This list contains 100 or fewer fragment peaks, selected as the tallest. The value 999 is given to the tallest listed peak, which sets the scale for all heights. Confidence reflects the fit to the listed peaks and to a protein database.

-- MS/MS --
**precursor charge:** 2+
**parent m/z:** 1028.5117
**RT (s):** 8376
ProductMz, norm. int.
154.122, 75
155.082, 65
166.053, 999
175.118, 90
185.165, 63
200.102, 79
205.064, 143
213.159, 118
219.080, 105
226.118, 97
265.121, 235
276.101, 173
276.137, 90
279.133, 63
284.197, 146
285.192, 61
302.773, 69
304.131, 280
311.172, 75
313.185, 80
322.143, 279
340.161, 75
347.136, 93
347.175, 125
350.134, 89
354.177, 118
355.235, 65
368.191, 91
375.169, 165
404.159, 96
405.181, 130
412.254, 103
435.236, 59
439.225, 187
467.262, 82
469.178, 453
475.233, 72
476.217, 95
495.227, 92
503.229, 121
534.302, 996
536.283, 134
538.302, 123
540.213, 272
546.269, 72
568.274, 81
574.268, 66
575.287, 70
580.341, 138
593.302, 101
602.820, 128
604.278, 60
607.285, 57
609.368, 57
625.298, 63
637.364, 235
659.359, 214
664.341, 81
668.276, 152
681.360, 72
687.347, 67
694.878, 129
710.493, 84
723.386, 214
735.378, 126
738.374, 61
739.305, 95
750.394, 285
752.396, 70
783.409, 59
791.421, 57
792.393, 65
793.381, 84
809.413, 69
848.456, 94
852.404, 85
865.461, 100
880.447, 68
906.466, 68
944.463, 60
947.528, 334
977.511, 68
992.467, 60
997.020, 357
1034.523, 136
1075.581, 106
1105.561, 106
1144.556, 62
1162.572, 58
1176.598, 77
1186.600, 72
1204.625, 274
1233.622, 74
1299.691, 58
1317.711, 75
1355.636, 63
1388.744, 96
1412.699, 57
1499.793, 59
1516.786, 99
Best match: LVAAGPAGPGGVGAELAGAAM(ox)GVM(ox)
Estimated confidence: almost certain
Could also be: none found
Mass error: -2.0 ppm | Backbone bonds with an ion: 17 of 23 | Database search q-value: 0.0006 | From protein: Nucleoporin Nup54 alpha-helical domain-containing protein (CHLRE_12g542950v5, A0A2K3D6R8) | Location: 444-467 | Species: Chlamydomonas reinhardtii | Neutral mass: 2055.009 Da
Annotation: 166.053 -> y1, 185.165 -> a2, 200.102 -> internal AAG, 213.159 -> b2, 226.118 -> internal AGP, 265.121 -> y2, 276.101 -> internal AM(ox)G, 284.197 -> b3, 304.131 -> y3-H2O, 311.172 -> internal PGGV, 313.185 -> internal LAGA, 322.143 -> y3, 347.136 -> internal GAAM(ox), 355.235 -> b4, 368.191 -> internal PGGVG, 375.169 -> internal AM(ox)GV, 405.181 -> y4-CH4SO, 412.254 -> b5, 439.225 -> internal PGGVGA, 469.178 -> y4, 476.217 -> y5-CH4SO, 540.213 -> y5, 580.341 -> b7, 609.368 -> a8, 637.364 -> b8, 668.276 -> y7, 739.305 -> y8, 848.456 -> b11, 852.404 -> y9, 947.528 -> b12, 1075.581 -> b14, 1144.556 -> y13-CH4SO, 1186.600 -> b15-H2O, 1204.625 -> b15, 1299.691 -> b16-H2O, 1317.711 -> b16, 1388.744 -> b17, 1516.786 -> b19

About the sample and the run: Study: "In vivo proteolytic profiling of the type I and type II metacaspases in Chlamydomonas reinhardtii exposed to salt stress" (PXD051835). The sample material stems from Chlamydomonas reinhardtii. The digest was prepared with trypsin. The spectra come from Q Exactive HF, and fragmentation was by HCD.